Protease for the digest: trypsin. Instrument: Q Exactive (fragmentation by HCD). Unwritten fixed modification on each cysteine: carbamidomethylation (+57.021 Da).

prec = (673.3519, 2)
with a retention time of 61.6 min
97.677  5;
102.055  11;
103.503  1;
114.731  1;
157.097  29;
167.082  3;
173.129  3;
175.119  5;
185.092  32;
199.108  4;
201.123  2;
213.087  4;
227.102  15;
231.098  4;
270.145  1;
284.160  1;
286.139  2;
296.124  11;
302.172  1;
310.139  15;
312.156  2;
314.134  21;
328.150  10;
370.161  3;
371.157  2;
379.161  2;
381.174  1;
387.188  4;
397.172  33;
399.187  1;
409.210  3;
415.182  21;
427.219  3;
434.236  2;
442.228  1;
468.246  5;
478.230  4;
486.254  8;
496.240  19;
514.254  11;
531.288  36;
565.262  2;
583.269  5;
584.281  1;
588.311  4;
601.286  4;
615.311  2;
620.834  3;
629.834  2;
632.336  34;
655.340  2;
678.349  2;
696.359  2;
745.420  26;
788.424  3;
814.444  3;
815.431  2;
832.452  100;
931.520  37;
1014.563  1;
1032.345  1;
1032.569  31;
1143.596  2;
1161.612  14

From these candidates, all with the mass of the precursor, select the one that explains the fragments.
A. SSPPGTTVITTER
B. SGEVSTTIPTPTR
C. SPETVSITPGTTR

Answer: C, SPETVSITPGTTR. Tally of matched b and y ions: 2 for A, 2 for B and 15 for C.

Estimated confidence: 99%
Assigned peaks: immonium E (102.055), a2 (157.097), b2-H2O (167.082), internal TV-CO (173.129), y1 (175.119), b2 (185.092), internal TP (199.108), internal TV (201.123), internal ET-H2O (213.087), internal PE (227.102), internal ET (231.098), internal SIT-H2O (284.160), a3 (286.139), b3-H2O (296.124), internal SIT (302.172), internal PET-H2O (310.139), b3 (314.134), internal PET (328.150), a4 (387.188), b4-H2O (397.172), b4 (415.182), internal PETV (427.219), y4 (434.236), a5 (486.254), b5-H2O (496.240), b5 (514.254), y5 (531.288), b6-H2O (583.269), b6 (601.286), y6-NH3 (615.311), y12-H2O^2 (620.834), y12^2 (629.834), y6 (632.336), b7-H2O (696.359), y7 (745.420), y8-H2O (814.444), y8-NH3 (815.431), y8 (832.452), y9 (931.520), y10-H2O (1014.563), y10 (1032.569), y11-H2O (1143.596), y11 (1161.612)